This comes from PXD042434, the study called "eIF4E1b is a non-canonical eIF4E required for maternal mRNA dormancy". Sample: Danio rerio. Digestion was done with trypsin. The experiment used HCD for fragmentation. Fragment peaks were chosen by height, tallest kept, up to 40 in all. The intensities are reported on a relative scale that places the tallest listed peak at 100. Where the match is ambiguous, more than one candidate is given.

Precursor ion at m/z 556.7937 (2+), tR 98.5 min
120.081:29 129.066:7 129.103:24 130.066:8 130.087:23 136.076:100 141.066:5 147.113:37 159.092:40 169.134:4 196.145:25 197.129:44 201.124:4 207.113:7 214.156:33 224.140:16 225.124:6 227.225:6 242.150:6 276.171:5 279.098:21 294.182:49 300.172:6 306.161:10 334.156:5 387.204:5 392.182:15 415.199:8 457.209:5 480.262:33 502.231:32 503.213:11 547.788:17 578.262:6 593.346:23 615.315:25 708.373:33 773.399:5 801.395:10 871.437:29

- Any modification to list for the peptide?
  Negative.

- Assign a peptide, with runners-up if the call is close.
  QLYDIWFK
How sure: 99%
Other possibilities: none

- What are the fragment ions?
  * 120.081 = immonium F
* 129.103 = y1-H2O
* 130.087 = y1-NH3
* 136.076 = immonium Y
* 147.113 = y1
* 159.092 = immonium W
* 214.156 = a2
* 224.140 = b2-H2O
* 225.124 = b2-NH3
* 242.150 = b2
* 276.171 = y2-H2O
* 279.098 = internal-YD
* 294.182 = y2
* 300.172 = internal-IW
* 306.161 = internal-WF-CO
* 334.156 = internal-WF
* 387.204 = b3-H2O
* 392.182 = internal-LYD
* 415.199 = internal-DIW
* 480.262 = y3
* 502.231 = b4-H2O
* 503.213 = b4-NH3
* 547.788 = precursor-H2O++
* 578.262 = internal-YDIW
* 593.346 = y4
* 615.315 = b5-H2O
* 708.373 = y5
* 801.395 = b6-H2O
* 871.437 = y6

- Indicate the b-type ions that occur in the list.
  b2.

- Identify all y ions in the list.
  y1, y2, y3, y4, y5 and y6.

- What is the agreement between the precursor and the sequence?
  Since the calculated m/z is 556.7924, the error works out to +2.3 ppm.

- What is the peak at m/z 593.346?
  You are looking at y4 at m/z 593.346, which corresponds to the last 4 residues (IWFK), charge 1+.